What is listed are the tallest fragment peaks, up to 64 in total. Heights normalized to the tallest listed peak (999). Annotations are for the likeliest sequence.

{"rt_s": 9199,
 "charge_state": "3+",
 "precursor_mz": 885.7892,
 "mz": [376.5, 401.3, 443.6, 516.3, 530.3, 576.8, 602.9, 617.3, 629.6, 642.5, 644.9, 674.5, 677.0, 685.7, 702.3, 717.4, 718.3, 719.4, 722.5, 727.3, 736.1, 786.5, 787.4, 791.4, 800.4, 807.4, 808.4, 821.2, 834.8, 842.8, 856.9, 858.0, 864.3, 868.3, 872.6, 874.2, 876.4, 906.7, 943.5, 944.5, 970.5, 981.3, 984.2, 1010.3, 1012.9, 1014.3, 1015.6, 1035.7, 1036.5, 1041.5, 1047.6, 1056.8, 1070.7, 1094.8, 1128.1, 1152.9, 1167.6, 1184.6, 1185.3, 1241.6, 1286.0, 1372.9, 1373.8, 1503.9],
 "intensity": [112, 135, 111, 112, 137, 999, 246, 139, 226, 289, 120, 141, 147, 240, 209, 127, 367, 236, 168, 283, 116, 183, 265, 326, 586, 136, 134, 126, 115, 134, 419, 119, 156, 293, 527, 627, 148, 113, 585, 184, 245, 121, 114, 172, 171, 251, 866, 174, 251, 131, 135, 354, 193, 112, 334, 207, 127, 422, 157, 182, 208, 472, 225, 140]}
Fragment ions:
y3 +LLR	401.3
y4 +D	516.3
y5 +I	629.6
y7 +NE	872.6
y8 +A	943.5
y9 +L	1056.8
y11 +TQ	1286.0
y12 +S	1372.9
y13 +M	1503.9
y14^2 +H	821.2
b4	674.5
b5 +L	787.4
b7 +VE	1015.6
b8^2 +H	576.8
b9^2 +M	642.5
b12^2 +STQ	800.4
b13^2 +L	856.9
b16^2 +ANE	1014.3
b17^2 +I	1070.7
b18^2 +D	1128.1
b20^2 +LL	1241.6
b10-18^2	677.0
b12-18^2	791.4
b19^2 or y10	1184.6
y8+i	944.5
y12+i	1373.8
Matches:
1. [+229.1629]-EGEELVEHMSTQLANEIDLLR: near certain
Bond coverage: 13 of 20
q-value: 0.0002
Protein: Signal recognition particle receptor subunit beta (PAPYR_1395, A0ABQ8USW6)
Position in protein: 170-190
Protein's organism: Paratrimastix pyriformis
Order not fixed by the main ion series: E1-E4, V6-E7, T11-Q12, N15-E16

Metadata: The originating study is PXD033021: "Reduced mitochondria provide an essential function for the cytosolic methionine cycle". The analysed material came from Paratrimastix pyriformis. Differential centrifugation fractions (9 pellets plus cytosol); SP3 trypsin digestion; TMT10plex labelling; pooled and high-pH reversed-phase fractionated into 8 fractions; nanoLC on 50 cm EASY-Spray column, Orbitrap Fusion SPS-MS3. Sample details: material: cells; tmt channels: differential centrifugation subcellular fractions (LOPIT). Proteolytic enzyme: trypsin. MS/MS on Orbitrap Fusion, fragmentation by CID. The fragment scans are low resolution (about ±0.5 m/z).